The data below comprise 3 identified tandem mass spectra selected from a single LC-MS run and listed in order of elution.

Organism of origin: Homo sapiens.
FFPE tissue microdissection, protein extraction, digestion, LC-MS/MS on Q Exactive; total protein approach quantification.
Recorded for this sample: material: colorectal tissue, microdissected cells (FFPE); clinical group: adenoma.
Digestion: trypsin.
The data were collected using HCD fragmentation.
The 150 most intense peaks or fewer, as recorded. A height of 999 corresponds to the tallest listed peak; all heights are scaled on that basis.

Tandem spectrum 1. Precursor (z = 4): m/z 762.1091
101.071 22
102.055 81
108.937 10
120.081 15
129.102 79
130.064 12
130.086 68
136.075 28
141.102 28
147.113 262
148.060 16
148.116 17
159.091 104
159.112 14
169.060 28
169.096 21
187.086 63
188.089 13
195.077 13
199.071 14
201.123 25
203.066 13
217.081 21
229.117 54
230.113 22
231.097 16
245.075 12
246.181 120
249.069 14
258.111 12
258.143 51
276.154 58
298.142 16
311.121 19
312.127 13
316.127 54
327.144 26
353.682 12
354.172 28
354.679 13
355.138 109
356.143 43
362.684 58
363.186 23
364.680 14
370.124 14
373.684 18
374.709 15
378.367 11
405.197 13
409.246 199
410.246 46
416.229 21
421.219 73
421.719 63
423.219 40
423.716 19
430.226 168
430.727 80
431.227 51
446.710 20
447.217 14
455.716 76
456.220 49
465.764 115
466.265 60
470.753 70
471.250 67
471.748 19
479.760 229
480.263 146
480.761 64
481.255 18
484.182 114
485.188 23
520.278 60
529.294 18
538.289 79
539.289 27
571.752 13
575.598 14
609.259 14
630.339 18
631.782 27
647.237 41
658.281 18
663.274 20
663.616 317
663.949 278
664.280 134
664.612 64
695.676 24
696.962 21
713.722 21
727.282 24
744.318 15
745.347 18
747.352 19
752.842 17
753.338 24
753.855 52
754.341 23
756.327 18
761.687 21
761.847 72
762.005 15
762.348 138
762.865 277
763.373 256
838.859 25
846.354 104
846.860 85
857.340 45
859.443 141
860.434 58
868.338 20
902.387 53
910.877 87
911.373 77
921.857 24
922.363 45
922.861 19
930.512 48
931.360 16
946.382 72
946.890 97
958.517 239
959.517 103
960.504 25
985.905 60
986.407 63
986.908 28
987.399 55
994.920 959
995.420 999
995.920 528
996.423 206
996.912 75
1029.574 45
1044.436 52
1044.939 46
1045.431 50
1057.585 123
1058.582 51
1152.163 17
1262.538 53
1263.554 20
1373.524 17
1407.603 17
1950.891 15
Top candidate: IC(cam)RTVTQVVPAEGQEN(deam)GQREEEEEEK
Certainty: 90%
Could also be: IC(cam)RTVTQVVPAEGQ(deam)ENGQREEEEEEK (10%)
Modifications: carbamidomethylation on C2 and deamidation on N16
Calculated monoisotopic mass: 3044.3993 Da
From protein: Apoptotic chromatin condensation inducer in the nucleus (ACIN1, Q9UKV3)
Precursor neutral mass: 3044.407 Da
Interpreted peaks, taking the likeliest candidate: 101.07 (imm. Q), 102.06 (imm. E), 129.10 (y1-H2O), 130.09 (y1-NH3), 141.10 (internal PA-CO), 147.11 (y1), 148.12 (y1 iso1), 169.10 (internal PA), 201.12 (internal TV), 217.08 (internal EN(deam)-CO), 230.11 (internal TQ), 245.08 (internal EN(deam)), 258.11 (internal QE), 258.14 (y2-H2O), 276.15 (y2), 298.14 (internal PAE), 405.20 (y3), 421.22 (b7-H2O^2), 421.72 (b7-H2O^2 iso1), 430.23 (b3), 431.23 (b3 iso1), 470.75 (b8-H2O^2), 479.76 (b8^2), 480.26 (b8^2 iso1), 480.76 (b8^2 iso2), 529.29 (b9^2), 630.34 (b5), 631.78 (y10^2), 663.27 (y5), 663.62 (y17^3), 663.95 (y17^3 iso1), 664.28 (y17^3 iso2), 664.61 (y17^3 iso3), 846.35 (y14^2), 846.86 (y14^2 iso1), 859.44 (b7), 910.88 (y15^2), 911.37 (y15^2 iso1), 930.51 (a8), 946.38 (y16^2), 946.89 (y16^2 iso1), 958.52 (b8), 959.52 (b8 iso1), 985.91 (y17-H2O^2), 986.41 (y17-H2O^2 iso1), 986.91 (y17-H2O^2 iso2), 994.92 (y17^2), 995.42 (y17^2 iso1), 995.92 (y17^2 iso2), 996.42 (y17^2 iso3), 1057.59 (b9), 1058.58 (b9 iso1), 1262.54 (y10)

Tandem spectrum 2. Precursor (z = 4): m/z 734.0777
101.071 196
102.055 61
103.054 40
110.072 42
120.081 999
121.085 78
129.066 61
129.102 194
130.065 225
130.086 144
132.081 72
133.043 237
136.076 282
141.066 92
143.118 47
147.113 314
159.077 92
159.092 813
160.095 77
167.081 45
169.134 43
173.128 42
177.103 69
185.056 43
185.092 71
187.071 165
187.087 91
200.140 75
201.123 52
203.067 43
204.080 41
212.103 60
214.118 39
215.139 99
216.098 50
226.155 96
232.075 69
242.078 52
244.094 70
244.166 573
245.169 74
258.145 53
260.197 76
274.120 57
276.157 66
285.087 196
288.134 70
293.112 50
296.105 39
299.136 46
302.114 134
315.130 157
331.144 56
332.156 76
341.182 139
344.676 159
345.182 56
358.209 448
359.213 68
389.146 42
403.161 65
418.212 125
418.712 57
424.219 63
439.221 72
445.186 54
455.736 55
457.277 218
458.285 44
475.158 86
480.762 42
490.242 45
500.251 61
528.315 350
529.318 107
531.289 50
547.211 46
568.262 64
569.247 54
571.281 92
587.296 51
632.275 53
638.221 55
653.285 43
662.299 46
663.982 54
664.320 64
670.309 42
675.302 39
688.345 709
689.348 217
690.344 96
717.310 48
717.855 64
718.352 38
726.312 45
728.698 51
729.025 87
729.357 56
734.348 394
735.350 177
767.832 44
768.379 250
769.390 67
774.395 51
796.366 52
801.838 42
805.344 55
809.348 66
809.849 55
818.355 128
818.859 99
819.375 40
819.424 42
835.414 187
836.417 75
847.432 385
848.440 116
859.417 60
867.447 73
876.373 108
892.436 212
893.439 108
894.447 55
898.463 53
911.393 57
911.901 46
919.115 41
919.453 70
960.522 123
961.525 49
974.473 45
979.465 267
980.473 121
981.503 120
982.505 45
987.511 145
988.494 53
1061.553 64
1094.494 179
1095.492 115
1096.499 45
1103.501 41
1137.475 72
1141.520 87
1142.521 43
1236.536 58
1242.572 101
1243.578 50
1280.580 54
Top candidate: ADQC(cam)YEDVRVSQTTWDSGFC(cam)AVNPK
Certainty: 99%
Could also be: none found
Modifications: carbamidomethylation on C4 and carbamidomethylation on C20
Calculated monoisotopic mass: 2932.2756 Da
From protein: Coronin-1A (CORO1A, P31146)
Precursor neutral mass: 2932.282 Da
Interpreted peaks: 101.07 (imm. Q), 102.06 (imm. E), 120.08 (imm. F), 121.09 (imm. F iso1), 129.10 (y1-H2O), 130.09 (y1-NH3), 133.04 (imm. C(cam)), 136.08 (imm. Y), 147.11 (y1), 159.08 (a2), 159.09 (imm. W), 160.10 (imm. W iso1), 185.06 (internal DS-H2O), 187.07 (b2), 203.07 (internal DS), 204.08 (internal C(cam)A-CO), 212.10 (internal NP), 214.12 (internal VN), 216.10 (internal SQ), 226.16 (y2-H2O), 232.08 (internal C(cam)A), 244.09 (internal DQ), 244.17 (y2), 245.17 (y2 iso1), 274.12 (internal WD-CO), 288.13 (internal TW), 293.11 (internal YE), 302.11 (internal WD), 315.13 (b3), 331.14 (internal C(cam)AV), 341.18 (y3-NH3), 344.68 (y6^2), 358.21 (y3), 359.21 (y3 iso1), 389.15 (internal WDS), 403.16 (internal TWD), 418.21 (y7^2), 418.71 (y7^2 iso1), 445.19 (internal C(cam)AVN), 457.28 (y4), 475.16 (b4), 490.24 (y9^2), 528.32 (y5), 529.32 (y5 iso1), 632.28 (y11-NH3^2), 638.22 (b5), 653.29 (b11-H2O^2), 688.35 (y6), 689.35 (y6 iso1), 717.31 (b12-H2O^2), 726.31 (b12^2), 767.83 (b13-H2O^2), 818.36 (b14-H2O^2), 818.86 (b14-H2O^2 iso1), 835.41 (y7), 836.42 (y7 iso1), 892.44 (y8), 893.44 (y8 iso1), 894.45 (y8 iso2), 911.39 (b15-H2O^2), 911.90 (b15-H2O^2 iso1), 979.47 (y9), 980.47 (y9 iso1), 1094.49 (y10), 1095.49 (y10 iso1), 1096.50 (y10 iso2), 1137.48 (b9), 1236.54 (b10), 1280.58 (y11)
Likely also present: RVEDAYILTC(cam)NVSLEYEK [z=3] - 276.16 (y2), 439.22 (y3), 500.25 (b4), 568.26 (y4), 571.28 (b5), 734.35 (b6), 768.38 (y6), 847.43 (b7), 867.45 (y7), 960.52 (b8), 1141.52 (y9), 1242.57 (y10)

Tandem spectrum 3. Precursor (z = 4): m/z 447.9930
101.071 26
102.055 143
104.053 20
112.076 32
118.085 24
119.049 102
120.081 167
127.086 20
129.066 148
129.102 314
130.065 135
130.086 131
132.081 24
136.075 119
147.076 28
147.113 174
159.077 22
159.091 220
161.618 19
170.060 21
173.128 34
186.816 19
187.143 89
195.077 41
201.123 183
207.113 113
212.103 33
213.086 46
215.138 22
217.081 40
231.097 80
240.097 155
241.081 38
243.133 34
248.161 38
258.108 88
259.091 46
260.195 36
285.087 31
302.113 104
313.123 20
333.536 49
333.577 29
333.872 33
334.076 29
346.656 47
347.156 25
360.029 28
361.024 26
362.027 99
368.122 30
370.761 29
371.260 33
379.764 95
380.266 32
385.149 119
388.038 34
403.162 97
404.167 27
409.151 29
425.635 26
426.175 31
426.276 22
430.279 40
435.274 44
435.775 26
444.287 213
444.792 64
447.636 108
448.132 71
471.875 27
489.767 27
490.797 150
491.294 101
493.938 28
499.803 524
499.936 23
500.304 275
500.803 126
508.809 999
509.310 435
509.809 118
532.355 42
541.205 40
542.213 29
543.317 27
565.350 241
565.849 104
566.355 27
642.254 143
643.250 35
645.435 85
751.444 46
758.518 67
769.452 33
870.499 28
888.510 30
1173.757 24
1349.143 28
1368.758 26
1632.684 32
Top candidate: EQWDTIEELIRKTK
Certainty: 99%
Could also be: none found
Modifications: none
Calculated monoisotopic mass: 1787.9418 Da
From protein: 2,4-dienoyl-CoA reductase [(3E)-enoyl-CoA-producing], mitochondrial (DECR1, Q16698)
Precursor neutral mass: 1787.943 Da
Interpreted peaks: 101.07 (imm. Q), 102.06 (a1), 129.10 (y1-H2O), 130.09 (y1-NH3), 147.11 (y1), 159.09 (imm. W), 187.14 (internal TI-CO), 215.14 (internal TI), 217.08 (internal DT), 231.10 (internal EE-CO), 240.10 (b2-H2O), 241.08 (b2-NH3), 243.13 (internal IE), 248.16 (y2), 258.11 (b2), 259.09 (internal EE), 302.11 (internal WD), 370.76 (y6-H2O^2), 379.76 (y6^2), 380.27 (y6^2 iso1), 385.15 (internal WDT-H2O), 403.16 (internal WDT), 404.17 (internal WDT iso1), 426.18 (b3-H2O), 444.29 (y7^2), 444.79 (y7^2 iso1), 499.80 (y8-H2O^2), 500.30 (y8-H2O^2 iso1), 500.80 (y8-H2O^2 iso2), 508.81 (y8^2), 509.31 (y8^2 iso1), 509.81 (y8^2 iso2), 532.36 (y4), 541.21 (b4-H2O), 542.21 (b4-H2O iso1), 565.35 (y9^2), 565.85 (y9^2 iso1), 566.36 (y9^2 iso2), 642.25 (b5-H2O), 645.44 (y5), 758.52 (y6)